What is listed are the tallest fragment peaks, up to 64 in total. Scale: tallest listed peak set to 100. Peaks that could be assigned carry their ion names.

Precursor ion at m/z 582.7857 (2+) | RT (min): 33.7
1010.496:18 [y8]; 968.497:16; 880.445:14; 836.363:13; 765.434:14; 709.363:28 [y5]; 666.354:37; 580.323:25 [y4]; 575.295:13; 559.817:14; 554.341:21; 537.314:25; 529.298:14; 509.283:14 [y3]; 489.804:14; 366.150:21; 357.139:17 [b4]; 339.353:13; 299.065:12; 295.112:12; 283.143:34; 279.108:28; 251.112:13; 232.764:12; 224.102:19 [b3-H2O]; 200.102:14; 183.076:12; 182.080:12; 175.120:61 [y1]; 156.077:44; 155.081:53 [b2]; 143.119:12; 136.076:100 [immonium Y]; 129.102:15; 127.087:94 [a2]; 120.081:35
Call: GPSDVEAYK(carb)R
Est. probability: 85%
Modifications: carbamylation on K9 | Molecular formula: C49H77N15O18 | Intensity explained: 47% | Bond coverage: 6 of 9 | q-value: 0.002 | Source protein: Phosphoinositide phospholipase C (PTSG_02362, F2U1Z4) | Location: 290-299 | Taxon: Salpingoeca rosetta | Measured neutral mass: 1163.557 Da | Order not fixed by the main ion series: G1-P2, S3-D4, Y8-K9

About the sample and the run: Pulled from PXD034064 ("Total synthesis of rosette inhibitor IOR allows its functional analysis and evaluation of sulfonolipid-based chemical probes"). Enzyme: trypsin.